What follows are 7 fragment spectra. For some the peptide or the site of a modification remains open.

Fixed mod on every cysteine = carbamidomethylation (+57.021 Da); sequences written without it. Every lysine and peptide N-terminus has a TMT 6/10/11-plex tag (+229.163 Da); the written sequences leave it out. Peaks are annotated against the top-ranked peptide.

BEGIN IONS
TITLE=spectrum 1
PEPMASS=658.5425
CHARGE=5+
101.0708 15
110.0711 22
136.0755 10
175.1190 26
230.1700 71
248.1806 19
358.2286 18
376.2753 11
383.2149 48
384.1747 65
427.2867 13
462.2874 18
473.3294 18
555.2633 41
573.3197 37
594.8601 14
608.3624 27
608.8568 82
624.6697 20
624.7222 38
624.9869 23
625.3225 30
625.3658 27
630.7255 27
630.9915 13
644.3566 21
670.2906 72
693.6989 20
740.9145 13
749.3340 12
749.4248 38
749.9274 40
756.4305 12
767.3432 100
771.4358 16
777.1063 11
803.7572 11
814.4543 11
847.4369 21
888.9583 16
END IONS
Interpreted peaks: 175.12 -> y1 +R, 383.21 -> y3 +HA, 555.26 -> y5 +GD, 670.29 -> y6 +N(deam), 767.34 -> y7 +P, 384.17 -> y7^2+, 847.44 -> y13^2+, 358.23 -> b1 +Q, 573.32 -> b3 +SQ, 644.36 -> b4 +A, 608.86 -> b7^2+ +QSK, 803.76 -> b15^3+, 749.33 -> y7-H2O, 888.96 -> y14-H3PO4^2+, 749.42 -> b10-H3PO4^2+, 814.45 -> PEKTE internal, 101.07 -> Q immonium, 110.07 -> H immonium, 230.17 -> intact tag, 749.93 -> b10-H3PO4^2+ isotope
Best match: QSQAQSKPTT(ph)PEKTELPN(deam)GDHAR
Est. probability: 90%
Lower-ranked matches: n/a

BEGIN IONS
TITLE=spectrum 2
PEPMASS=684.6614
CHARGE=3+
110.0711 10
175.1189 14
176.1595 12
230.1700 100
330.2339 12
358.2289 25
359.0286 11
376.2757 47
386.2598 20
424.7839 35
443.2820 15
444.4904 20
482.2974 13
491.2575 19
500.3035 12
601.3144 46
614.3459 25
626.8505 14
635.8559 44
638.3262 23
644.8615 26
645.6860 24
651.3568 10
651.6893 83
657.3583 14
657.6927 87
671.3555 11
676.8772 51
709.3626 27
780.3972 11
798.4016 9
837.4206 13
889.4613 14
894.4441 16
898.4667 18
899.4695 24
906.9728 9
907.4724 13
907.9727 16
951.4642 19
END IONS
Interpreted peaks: 175.12 -> y1 +R, 491.26 -> y4 +SQT, 638.33 -> y5 +F, 709.36 -> y6 +A, 780.40 -> y7 +A, 837.42 -> y8 +G, 894.44 -> y9 +G, 951.46 -> y10 +G, 386.26 -> b2 +GV, 443.28 -> b3 +G, 500.30 -> b4 +G, 614.35 -> b5 +N, 482.30 -> b4-H2O, 230.17 -> intact tag
Best match: GVGGNNGGSGN(deam)GGGAAFSQTR
Est. probability: 45%
Lower-ranked matches: GVGGNN(deam)GGSGNGGGAAFSQTR (40%); something unlisted (15%)

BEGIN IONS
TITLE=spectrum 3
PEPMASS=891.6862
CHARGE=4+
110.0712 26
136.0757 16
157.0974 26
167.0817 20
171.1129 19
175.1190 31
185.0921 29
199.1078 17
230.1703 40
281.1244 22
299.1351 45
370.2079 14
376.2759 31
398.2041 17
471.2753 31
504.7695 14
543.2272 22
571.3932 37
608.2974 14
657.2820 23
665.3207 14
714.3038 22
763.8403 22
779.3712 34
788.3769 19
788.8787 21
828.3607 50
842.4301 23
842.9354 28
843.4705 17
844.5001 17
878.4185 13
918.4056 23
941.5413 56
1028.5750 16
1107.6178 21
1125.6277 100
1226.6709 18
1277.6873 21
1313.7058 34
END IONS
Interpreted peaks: 175.12 -> y1 +R, 571.39 -> y5, 941.54 -> y9, 471.28 -> y9^2+, 1028.58 -> y10 +S, 1125.63 -> y11 +P, 1226.67 -> y12 +T, 1313.71 -> y13 +S, 543.23 -> b7^2+, 657.28 -> b9^2+ +IN(deam), 714.30 -> b11^2+ +GG, 763.84 -> b12^2+ +V, 828.36 -> b13^2+ +E, 1107.62 -> y11-H2O, 608.30 -> b9-H3PO4^2+, 665.32 -> b11-H3PO4^2+, 779.37 -> b13-H3PO4^2+, 878.42 -> b15-H3PO4^2+, 918.41 -> b15-H2O^2+, 157.10 -> GV internal, 167.08 -> PS-H2O internal, 171.11 -> LG internal, 185.09 -> PS internal, 199.11 -> PT internal, 281.12 -> PSN-H2O internal, 299.14 -> PSN internal, 398.20 -> PSNV internal, 230.17 -> intact tag
Best match: RDT(ph)SSNDIN(deam)GGVEPTPSNVSTPSPSADLLGLR
Est. probability: 90%
Lower-ranked matches: n/a

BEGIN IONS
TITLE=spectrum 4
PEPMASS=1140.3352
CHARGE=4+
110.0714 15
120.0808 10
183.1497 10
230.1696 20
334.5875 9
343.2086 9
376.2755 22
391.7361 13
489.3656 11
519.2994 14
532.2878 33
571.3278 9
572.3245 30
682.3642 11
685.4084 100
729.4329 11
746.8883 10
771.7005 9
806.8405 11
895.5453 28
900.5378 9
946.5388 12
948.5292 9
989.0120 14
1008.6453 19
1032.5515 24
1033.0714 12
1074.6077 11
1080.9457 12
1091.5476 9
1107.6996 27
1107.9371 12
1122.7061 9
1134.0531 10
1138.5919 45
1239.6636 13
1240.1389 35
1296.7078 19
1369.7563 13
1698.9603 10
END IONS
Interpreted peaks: 376.28 -> y1 +K, 489.37 -> y2 +L, 948.53 -> y6, 946.54 -> y12^2+, 1032.55 -> y14^2+ +GD, 1138.59 -> y16^2+ +PD, 572.32 -> b3 +ENV, 685.41 -> b4 +I, 895.55 -> b6 +PL, 1008.65 -> b7 +L, 1107.70 -> b8 +V, 120.08 -> F immonium, 230.17 -> intact tag
Best match: ENVIPLLVTSNSDQFLTT(ph)PDGDEKDITQENSELK with an M+1 precursor
Est. probability: 35%
Lower-ranked matches: ENVIPLLVTS(ph)NSDQFLTTPDGDEKDITQENSELK with an M+1 precursor (20%); ENVIPLLVTSNS(ph)DQFLTTPDGDEKDITQENSELK with an M+1 precursor (20%); ENVIPLLVT(ph)SNSDQFLTTPDGDEKDITQENSELK with an M+1 precursor (5%); something unlisted (20%)
Too few site-determining ions to place the modification firmly.

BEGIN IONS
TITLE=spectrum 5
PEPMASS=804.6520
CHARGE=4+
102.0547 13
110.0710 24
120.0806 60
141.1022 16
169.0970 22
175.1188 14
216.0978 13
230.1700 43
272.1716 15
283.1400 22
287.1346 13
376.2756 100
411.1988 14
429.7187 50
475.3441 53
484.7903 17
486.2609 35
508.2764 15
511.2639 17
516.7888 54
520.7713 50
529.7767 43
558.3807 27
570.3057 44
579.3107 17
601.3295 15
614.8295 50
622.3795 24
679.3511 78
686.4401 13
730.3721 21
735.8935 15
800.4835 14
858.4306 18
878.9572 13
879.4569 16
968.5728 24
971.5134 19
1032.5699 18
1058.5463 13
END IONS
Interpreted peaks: 376.28 -> y1 +K, 475.34 -> y2 +V, 1032.57 -> y7, 516.79 -> y7^2+, 601.33 -> b3 +AYH, 730.37 -> b4 +E, 858.43 -> b5 +Q, 429.72 -> b5^2+, 971.51 -> b6 +L, 486.26 -> b6^2+, 1058.55 -> b7 +S, 529.78 -> b7^2+, 579.31 -> b8^2+ +V, 614.83 -> b9^2+ +A, 679.35 -> b10^2+ +E, 735.89 -> b11^2+ +I, 508.28 -> y7-NH3^2+, 520.77 -> b7-H2O^2+, 570.31 -> b8-H2O^2+, 216.10 -> SQ internal, 102.05 -> E immonium, 110.07 -> H immonium, 120.08 -> F immonium, 230.17 -> intact tag
Best match: AYHEQLSVAEITSSCFEPNSQMVK with an M+2 precursor
Est. probability: 99%
Lower-ranked matches: n/a

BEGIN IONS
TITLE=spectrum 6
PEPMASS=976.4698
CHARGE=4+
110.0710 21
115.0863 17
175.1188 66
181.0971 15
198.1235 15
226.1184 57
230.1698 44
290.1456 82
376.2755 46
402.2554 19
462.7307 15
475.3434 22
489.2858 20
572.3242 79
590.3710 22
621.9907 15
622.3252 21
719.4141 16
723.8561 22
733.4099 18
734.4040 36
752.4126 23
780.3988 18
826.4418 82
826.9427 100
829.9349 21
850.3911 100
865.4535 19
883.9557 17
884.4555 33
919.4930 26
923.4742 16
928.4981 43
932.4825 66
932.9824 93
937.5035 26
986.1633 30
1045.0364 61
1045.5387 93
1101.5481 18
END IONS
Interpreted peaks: 175.12 -> y1 +R, 290.15 -> y2 +D, 733.41 -> y13^2+, 826.44 -> y15^2+ +GE, 883.96 -> y16^2+ +N(deam), 932.48 -> y17^2+ +P, 621.99 -> y17^3+, 1045.04 -> y19^2+ +PQ, 402.26 -> b2 +TA, 489.29 -> b3 +S, 923.47 -> y17-H2O^2+, 572.32 -> b4-H3PO4, 850.39 -> b6-H3PO4, 198.12 -> PQ-CO internal, 226.12 -> PQ internal, 230.17 -> intact tag, 622.33 -> y17^3+ isotope, 826.94 -> y15^2+ isotope, 884.46 -> y16^2+ isotope, 932.98 -> y17^2+ isotope, 1045.54 -> y19^2+ isotope
Best match: TAST(ph)PT(ph)PPQTGGSLEPQPN(deam)GESPQVAVIIRPDDR
Est. probability: 90%
Lower-ranked matches: n/a

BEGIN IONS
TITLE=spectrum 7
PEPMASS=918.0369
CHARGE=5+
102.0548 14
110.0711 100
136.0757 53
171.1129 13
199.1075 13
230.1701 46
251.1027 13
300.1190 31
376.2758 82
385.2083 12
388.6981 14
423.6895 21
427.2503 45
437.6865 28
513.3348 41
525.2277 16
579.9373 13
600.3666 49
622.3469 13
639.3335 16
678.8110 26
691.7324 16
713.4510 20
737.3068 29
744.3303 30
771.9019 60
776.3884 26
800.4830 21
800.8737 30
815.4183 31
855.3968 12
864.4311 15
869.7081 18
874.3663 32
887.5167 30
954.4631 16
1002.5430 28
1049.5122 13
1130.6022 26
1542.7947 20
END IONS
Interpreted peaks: 376.28 -> y1 +K, 513.33 -> y2 +H, 600.37 -> y3 +S, 713.45 -> y4 +L, 800.48 -> y5 +S, 887.52 -> y6 +S, 1002.54 -> y7 +D, 1130.60 -> y8 +Q, 622.35 -> y9^2+ +I, 1542.79 -> y12 +PSD, 771.90 -> y12^2+, 815.42 -> y13^2+ +S, 954.46 -> y15^2+ +DY, 525.23 -> b2 +QS(ph), 737.31 -> b4 +PD, 874.37 -> b5 +H, 437.69 -> b5^2+, 678.81 -> b11^2+, 744.33 -> b12^2+ +M, 800.87 -> b13^2+ +L, 579.94 -> b14^3+ +H, 427.25 -> b2-H3PO4, 639.33 -> b4-H3PO4, 776.39 -> b5-H3PO4, 388.70 -> b5-H3PO4^2+, 1049.51 -> b18-H3PO4^2+, 171.11 -> PT-CO internal, 199.11 -> PT internal, 251.10 -> YS internal, 300.12 -> PSD internal, 102.05 -> E immonium, 110.07 -> H immonium, 136.08 -> Y immonium, 230.17 -> intact tag
Best match: QS(ph)PDHPTVGAGMLHITEN(deam)GPTEVDYSPSDIQDSSLSHK
Est. probability: 80%
Lower-ranked matches: QS(ph)PDHPTVGAGMLHITENGPTEVDYSPSDIQDSSLSHK with an M+1 precursor (10%)
A deamidated peptide is hard to tell from a heavier isotope of the unmodified one.

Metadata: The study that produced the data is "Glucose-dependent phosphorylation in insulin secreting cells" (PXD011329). This one is from Rattus norvegicus. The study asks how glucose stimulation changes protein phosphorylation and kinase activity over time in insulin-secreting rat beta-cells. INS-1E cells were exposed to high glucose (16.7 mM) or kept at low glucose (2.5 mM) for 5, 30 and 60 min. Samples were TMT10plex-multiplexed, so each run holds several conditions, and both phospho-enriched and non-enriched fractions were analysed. Protease used: trypsin. The experiment used LTQ Orbitrap Elite as its mass spectrometer.